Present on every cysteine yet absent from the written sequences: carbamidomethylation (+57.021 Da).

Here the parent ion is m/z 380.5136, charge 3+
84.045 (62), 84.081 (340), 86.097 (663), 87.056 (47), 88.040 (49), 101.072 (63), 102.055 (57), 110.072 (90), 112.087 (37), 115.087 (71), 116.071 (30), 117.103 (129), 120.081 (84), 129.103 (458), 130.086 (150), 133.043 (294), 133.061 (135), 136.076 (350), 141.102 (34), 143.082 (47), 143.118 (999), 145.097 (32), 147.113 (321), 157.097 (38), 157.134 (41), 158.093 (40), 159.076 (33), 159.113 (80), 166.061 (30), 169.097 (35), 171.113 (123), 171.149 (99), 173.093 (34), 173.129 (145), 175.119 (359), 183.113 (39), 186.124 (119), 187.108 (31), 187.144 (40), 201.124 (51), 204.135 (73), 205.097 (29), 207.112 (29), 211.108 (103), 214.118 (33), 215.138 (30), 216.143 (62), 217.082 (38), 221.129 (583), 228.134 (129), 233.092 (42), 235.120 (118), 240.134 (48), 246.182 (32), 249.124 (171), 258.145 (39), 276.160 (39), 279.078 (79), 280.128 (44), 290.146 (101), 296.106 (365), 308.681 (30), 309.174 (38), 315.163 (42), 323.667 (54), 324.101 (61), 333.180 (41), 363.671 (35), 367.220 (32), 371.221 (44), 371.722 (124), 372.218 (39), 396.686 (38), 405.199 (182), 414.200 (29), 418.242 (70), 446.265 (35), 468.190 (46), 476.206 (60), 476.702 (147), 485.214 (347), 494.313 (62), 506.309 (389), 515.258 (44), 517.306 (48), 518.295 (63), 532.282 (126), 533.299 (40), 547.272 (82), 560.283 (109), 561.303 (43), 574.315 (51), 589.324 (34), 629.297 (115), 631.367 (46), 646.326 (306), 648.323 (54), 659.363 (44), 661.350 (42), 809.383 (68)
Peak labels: y1 at 175.119, y2 at 290.146, y3 at 418.242, y4 at 532.282, y5 at 646.326, y5++ at 323.667, y6 at 809.383, y6++ at 405.199, y7++ at 485.214, b2 at 171.113, y1-NH3 at 158.093, y4-NH3 at 515.258, y5-NH3 at 629.297, y6-NH3++ at 396.686, y7-H2O++ at 476.206, y7-NH3++ at 476.702, a2 at 143.118, K-NH3 immonium at 84.081, L/I immonium at 86.097, N immonium at 87.056, D immonium at 88.040, R-NH3 immonium at 112.087, C(cam) immonium at 133.043, Y immonium at 136.076
Top hit: GLCYNNKDR (very strong)
Modifications: only the fixed ones
Chemical formula: C46H74N16O16S
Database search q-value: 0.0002
Organism: Ectocarpus siliculosus

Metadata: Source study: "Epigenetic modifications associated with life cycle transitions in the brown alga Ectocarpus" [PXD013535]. The biological source of the sample is Ectocarpus siliculosus. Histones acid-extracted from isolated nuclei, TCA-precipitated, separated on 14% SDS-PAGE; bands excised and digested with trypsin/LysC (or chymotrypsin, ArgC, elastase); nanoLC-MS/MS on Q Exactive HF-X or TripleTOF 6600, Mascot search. Sample details: strain: Ec32; material: histones from isolated nuclei; extract: acid-extracted histones, SDS-PAGE gel band, protease digest. Digested with trypsin. Instrument and fragmentation method: Q Exactive HF-X, HCD.